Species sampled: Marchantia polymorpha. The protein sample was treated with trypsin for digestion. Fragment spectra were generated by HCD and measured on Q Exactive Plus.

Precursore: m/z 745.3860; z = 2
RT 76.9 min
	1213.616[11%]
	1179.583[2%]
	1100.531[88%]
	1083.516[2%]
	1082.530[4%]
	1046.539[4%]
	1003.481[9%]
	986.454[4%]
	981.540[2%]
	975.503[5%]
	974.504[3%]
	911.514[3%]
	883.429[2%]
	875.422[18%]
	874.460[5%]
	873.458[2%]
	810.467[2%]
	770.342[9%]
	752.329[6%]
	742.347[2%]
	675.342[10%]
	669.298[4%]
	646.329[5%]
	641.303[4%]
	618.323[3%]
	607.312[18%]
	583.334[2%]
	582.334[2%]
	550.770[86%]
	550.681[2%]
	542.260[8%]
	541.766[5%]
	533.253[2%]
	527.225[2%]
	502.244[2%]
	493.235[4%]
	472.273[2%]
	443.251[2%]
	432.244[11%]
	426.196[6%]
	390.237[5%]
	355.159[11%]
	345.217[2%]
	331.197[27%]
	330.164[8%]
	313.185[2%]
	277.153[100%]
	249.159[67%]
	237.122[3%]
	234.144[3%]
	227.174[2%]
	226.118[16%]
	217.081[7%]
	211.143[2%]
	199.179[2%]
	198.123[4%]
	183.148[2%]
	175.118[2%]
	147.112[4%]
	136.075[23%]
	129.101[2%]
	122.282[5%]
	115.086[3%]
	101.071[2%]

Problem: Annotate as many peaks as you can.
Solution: y1 = 147.112; y2 = 234.144; y3 = 331.197; y4 = 432.244; y5 = 618.323; y6 = 675.342; y8 = 875.422; y9 = 1003.481; y9²⁺ = 502.244; y10 = 1100.531; y10²⁺ = 550.770; y11 = 1213.616; y11²⁺ = 607.312; b2 = 277.153; b3 = 390.237; y1-H2O = 129.101; y3-H2O = 313.185; y9-NH3 = 986.454; y9-H2O²⁺ = 493.235; y10-H2O = 1082.530; y10-NH3 = 1083.516; y10-H2O²⁺ = 541.766; y10-NH3²⁺ = 542.260; a2 = 249.159; int. LP-CO = 183.148; int. PQ-CO = 198.123; int. LL-CO = 199.179; int. LP = 211.143; int. PQ = 226.118; int. LL = 227.174; int. PQE = 355.159; int. PQEA = 426.196; int. PQEAGW = 669.298; imm Q = 101.071; imm Y = 136.075

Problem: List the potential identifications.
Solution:
1) YLLPQEAGWTPSK (0.99)
Probably co-isolated: SELLATGGIPM[+15.9949]GIGR, 2+, precursor 744.40. Ions: y1 = 175.118; b2 = 217.081; b3 = 330.164; b4 = 443.251; y6 = 646.329; y9 = 873.458; y10 = 974.504